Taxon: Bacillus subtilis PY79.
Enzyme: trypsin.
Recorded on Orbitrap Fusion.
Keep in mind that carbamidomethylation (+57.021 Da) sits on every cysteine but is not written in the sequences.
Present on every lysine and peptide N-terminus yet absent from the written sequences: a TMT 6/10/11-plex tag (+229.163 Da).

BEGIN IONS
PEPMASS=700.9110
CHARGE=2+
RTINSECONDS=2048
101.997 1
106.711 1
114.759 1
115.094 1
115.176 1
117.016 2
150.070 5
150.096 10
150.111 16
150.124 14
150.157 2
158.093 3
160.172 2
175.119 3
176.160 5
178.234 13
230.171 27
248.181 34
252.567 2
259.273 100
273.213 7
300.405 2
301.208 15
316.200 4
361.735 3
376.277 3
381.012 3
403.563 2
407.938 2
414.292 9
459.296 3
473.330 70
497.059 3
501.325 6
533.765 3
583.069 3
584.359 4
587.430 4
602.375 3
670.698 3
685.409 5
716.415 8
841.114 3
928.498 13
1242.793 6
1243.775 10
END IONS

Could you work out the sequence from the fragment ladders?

Precursor neutral mass is 1399.807 Da (m/z 700.9110, charge state 2+).

y series, C-terminal residue first, counted from water plus a proton (19.018):
y1 376.277: +357.259 = K(+229.16)
y2 473.330: +97.053 = P
y4 685.409: +212.079 = a gap consistent with D + P
The last y ion falls 715.41 short of MH+, which corresponds to residues left unassigned

b series from the N-terminal end, starting value H+ (1.007):
b1 301.208: +300.201 = A with the terminal +229.16
b2 414.292: +113.084 = L/I
b3 501.325: +87.033 = S
b4 602.375: +101.050 = T
b5 716.415: +114.040 = N
b7 928.498: +212.083 = a gap consistent with D + P
From the final b ion to the full peptide (MH+, water subtracted): 454.31 = a gap consistent with K(+229.16) + P

Combined: ALSTN<212.083>PK. These steps give only the mass of each gap. I and L are not distinguished.

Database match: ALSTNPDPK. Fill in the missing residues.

PD weighs 212.080, for the gap of 212.083.
Total: 1399.808 Da calculated, 1399.807 Da from the precursor.

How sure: secure, 99%
Ion assignments: 230.171 tag ion | 273.213 a1 | 301.208 b1 | 376.277 y1 | 414.292 b2 | 473.330 y2 | 501.325 b3 | 584.359 b4-H2O | 602.375 b4 | 685.409 y4 | 716.415 b5 | 928.498 b7